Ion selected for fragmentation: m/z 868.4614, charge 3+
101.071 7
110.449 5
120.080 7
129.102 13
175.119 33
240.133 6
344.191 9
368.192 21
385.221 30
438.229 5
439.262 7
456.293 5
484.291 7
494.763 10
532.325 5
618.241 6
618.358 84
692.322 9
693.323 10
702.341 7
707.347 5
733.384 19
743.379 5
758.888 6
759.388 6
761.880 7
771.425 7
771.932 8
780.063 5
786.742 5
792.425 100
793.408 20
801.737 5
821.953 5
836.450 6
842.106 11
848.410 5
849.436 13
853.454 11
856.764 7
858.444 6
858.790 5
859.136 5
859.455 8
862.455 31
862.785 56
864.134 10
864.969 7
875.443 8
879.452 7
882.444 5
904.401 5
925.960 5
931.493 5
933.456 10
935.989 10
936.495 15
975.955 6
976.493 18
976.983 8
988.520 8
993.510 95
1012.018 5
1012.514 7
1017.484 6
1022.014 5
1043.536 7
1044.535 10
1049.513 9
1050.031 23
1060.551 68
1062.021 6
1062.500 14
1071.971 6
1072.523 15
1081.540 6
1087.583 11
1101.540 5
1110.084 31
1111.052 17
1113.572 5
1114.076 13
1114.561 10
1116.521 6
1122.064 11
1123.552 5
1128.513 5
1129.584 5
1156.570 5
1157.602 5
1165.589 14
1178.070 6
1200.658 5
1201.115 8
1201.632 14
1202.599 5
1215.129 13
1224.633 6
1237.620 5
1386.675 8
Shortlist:
1. LDRVPYMLVLGQREAEDGTVSVR (confidence 0.99)
Mods: none; Chemical formula: C112H187N33O36S; Explained intensity: 65%; Protein match: Threonine--tRNA ligase (thrS, B2UMJ4); Neutral mass: 2602.362 Da
Assigned peaks: 175.119 y1, 618.358 y6, 733.384 y7, 933.456 y9, 1062.500 y10, 702.341 y13++, 758.888 y14++, 864.969 y16++, 1012.018 y18++, 1060.551 y19++, 1110.084 y20++, 792.425 y21+++, 385.221 b3, 484.291 b4, 875.443 b7, 438.229 b7++, 988.520 b8, 494.763 b8++, 1087.583 b9, 1200.658 b10, 771.425 b13++, 935.989 b16++, 993.510 b17++, 1022.014 b18++, 1072.523 b19++, 1122.064 b20++, 1165.589 b21++, 1215.129 b22++, 344.191 y3-NH3, 1386.675 y13-NH3, 368.192 b3-NH3, 1113.572 b20-NH3++, 1156.570 b21-H2O++, 456.293 a4, 862.455 prec-H2O+++, 862.785 prec-NH3+++, 101.071 imm(Q), 759.388 y14++ 13C, 771.932 b13++ 13C, 936.495 b16++ 13C, 1012.514 y18++ 13C, 1114.076 b20-NH3++ 13C

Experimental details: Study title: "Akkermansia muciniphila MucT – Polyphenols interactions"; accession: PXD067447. Taxon: Akkermansia muciniphila ATCC BAA-835. Sample details: strain: MucT (ATCC BAA-835); material: cells; medium: basal medium; treatment: vehicle control; time: 21 h. The peptides result from digestion with trypsin. Fragmentation by HCD; spectra measured on Orbitrap Exploris 480.